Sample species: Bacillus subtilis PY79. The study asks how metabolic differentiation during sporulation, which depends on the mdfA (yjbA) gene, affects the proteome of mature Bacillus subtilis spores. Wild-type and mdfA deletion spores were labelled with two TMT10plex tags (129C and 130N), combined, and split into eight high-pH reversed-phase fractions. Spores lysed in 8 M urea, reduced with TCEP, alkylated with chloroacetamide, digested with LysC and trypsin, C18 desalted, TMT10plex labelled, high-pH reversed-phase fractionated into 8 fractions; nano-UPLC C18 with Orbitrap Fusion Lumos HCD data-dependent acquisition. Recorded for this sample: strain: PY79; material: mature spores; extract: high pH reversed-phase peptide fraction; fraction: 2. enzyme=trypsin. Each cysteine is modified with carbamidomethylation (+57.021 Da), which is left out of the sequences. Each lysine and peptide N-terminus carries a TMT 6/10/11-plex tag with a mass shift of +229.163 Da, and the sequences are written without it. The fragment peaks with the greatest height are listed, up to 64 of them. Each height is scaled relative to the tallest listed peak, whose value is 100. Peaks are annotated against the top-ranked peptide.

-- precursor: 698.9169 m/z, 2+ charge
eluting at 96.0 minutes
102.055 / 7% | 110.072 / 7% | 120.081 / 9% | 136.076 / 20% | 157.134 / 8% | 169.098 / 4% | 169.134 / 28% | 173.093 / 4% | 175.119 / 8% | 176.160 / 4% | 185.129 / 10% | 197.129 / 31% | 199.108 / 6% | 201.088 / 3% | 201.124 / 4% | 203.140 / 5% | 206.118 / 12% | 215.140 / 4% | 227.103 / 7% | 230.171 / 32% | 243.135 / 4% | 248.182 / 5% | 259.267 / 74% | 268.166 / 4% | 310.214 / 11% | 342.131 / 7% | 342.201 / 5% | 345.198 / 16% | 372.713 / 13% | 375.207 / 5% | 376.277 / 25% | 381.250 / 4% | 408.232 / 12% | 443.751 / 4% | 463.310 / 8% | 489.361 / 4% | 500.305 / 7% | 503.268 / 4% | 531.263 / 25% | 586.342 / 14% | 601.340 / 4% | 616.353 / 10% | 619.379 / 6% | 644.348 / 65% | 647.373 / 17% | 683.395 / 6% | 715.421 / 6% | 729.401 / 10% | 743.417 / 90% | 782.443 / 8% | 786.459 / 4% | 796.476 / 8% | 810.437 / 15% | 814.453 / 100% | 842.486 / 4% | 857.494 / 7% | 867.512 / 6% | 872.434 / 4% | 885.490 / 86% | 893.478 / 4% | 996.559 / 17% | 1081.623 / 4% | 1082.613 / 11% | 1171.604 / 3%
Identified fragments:
* 203.140 = y2
* 345.198 = b1
* 531.263 = b3
* 644.348 = b4
* 743.417 = b5
* 814.453 = b6
* 885.490 = b7
* 1081.623 = b9
* 185.129 = y2-H2O
* 503.268 = a3
* 616.353 = a4
* 715.421 = a5
* 786.459 = a6
* 857.494 = a7
* 169.098 = internal AP
* 169.134 = internal PV-CO
* 197.129 = internal PV
* 215.140 = internal EI-CO
* 243.135 = internal EI
* 268.166 = internal APV
* 310.214 = internal PVL
* 342.201 = internal EIV
* 381.250 = internal APVL
* 102.055 = imm. E
* 230.171 = whole tag
Best match: DGEIVAAPVLAL, 99%
Cleavages seen: 8 of 11
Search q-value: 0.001
Protein match: Dihydrolipoyllysine-residue acetyltransferase component of pyruvate dehydrogenase complex (pdhC, P21883)
Organism: Bacillus subtilis
Residues the ladder does not order: G2-E3, P8-V9, A11-L12